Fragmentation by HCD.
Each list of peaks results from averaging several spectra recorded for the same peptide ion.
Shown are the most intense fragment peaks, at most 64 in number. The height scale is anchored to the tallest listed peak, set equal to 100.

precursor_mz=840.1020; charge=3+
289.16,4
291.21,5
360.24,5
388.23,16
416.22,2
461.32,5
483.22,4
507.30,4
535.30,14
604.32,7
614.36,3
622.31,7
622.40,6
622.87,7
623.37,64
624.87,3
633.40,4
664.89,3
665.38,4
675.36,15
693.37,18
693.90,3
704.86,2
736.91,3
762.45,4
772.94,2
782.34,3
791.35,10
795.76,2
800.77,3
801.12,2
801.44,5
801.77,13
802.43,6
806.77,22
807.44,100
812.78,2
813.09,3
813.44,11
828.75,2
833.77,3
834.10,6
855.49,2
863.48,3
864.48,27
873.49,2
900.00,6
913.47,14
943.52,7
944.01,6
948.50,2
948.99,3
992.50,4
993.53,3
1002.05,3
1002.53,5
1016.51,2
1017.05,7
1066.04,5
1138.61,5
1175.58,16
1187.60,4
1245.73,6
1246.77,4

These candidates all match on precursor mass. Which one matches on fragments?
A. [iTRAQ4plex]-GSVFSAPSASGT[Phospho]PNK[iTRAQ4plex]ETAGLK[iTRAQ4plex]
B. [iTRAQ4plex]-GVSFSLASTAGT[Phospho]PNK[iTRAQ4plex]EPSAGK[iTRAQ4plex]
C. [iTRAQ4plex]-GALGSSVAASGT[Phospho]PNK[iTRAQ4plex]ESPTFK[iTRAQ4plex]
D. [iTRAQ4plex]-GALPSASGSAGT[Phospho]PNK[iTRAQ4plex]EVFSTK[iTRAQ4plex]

[iTRAQ4plex]-GSVFSAPSASGT[Phospho]PNK[iTRAQ4plex]ETAGLK[iTRAQ4plex] (A). b and y ions that find a matching peak: 14 for A, 7 for B, 2 for C and 2 for D.

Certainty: 85%
Could also be: [iTRAQ4plex]-GSVFSAPSAS[Phospho]GTPNK[iTRAQ4plex]ETAGLK[iTRAQ4plex] (prob. 10%)
Peak assignments for the leading candidate:
y1: 291.21
y3: 461.32
y5: 633.40
y6: 762.45
y9: 1245.73
y9²⁺: 623.37
y15²⁺: 913.47
y16²⁺: 948.99
y17²⁺: 992.50
y18²⁺: 1066.04
b2: 289.16
b3: 388.23
b4: 535.30
b6: 693.37
y9-H2O²⁺: 614.36
y10-H3PO4²⁺: 664.89
y12-H3PO4²⁺: 736.91
y15-H3PO4²⁺: 864.48
y16-H3PO4²⁺: 900.00
y17-H3PO4²⁺: 943.52
y18-H3PO4²⁺: 1017.05
b5-H2O: 604.32
b6-H2O: 675.36
b12-H3PO4: 1175.58
a3: 360.24
a4: 507.30
prec-H3PO4³⁺: 807.44
prec-H2O³⁺: 834.10
y10-H3PO4²⁺ iso1: 665.38
y17-H3PO4²⁺ iso1: 944.01